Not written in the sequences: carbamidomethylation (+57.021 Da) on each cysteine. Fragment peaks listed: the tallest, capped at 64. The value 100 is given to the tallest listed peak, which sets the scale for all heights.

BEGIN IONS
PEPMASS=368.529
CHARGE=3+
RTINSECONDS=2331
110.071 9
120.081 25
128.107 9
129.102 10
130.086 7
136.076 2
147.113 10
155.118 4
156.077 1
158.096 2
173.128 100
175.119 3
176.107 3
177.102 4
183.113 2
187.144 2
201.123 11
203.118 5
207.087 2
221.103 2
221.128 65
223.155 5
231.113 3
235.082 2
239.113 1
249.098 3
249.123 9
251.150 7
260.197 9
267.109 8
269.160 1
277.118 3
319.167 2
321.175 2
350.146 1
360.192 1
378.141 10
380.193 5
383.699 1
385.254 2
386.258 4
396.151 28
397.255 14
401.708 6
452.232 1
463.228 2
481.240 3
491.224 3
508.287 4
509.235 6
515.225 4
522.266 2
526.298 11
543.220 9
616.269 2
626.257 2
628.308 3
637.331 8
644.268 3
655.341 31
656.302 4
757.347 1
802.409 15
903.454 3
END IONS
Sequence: TVTFEEHIK, confident
PTMs: none; Molecular formula: C50H78N12O16; Bond coverage: 7 of 8; Protein: Inositol 1,4,5-trisphosphate-gated calcium channel ITPR1 (ITPR1, Q14643); Protein's organism: Homo sapiens; Observed mass: 1102.565 Da; Stretches of unproven order: T1-V2
Fragment assignments:
a2: 173.128
int(TF-CO): 221.128
y5: 655.341
int(EEH): 396.151
immonium F: 120.081
y6: 802.409
y3: 397.255
y4: 526.298
b2: 201.123
int(EEH-H2O): 378.141
y1: 147.113
y1-H2O: 129.102
immonium H: 110.071
int(TF): 249.123
y2: 260.197
int(FEEH): 543.220
y5-H2O: 637.331
int(EH): 267.109
y1-NH3: 130.086
int(HI): 251.150
int(EEHI): 509.235
y6++: 401.708
int(HI-CO): 223.155
int(EHI): 380.193
y4-H2O: 508.287
int(EH-H2O): 249.098
int(FE): 277.118
int(TF-H2O): 231.113
y7: 903.454
b2-H2O: 183.113
y5-H2O++: 319.167
y7++: 452.232
int(EH-CO): 239.113

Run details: The origin of the sample is Homo sapiens. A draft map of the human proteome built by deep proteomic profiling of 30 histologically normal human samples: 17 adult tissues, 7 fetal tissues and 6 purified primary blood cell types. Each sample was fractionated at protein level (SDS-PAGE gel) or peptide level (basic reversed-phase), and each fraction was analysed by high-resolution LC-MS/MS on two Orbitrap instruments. Conditions of this sample: clinical group: histologically normal; time: adult; material: urinary bladder; extract: basic reversed-phase peptide fractionation; method: basic reversed-phase fractionation, LTQ Orbitrap Elite; fraction: 01. The digesting enzyme was trypsin. MS2 fragmentation method: HCD.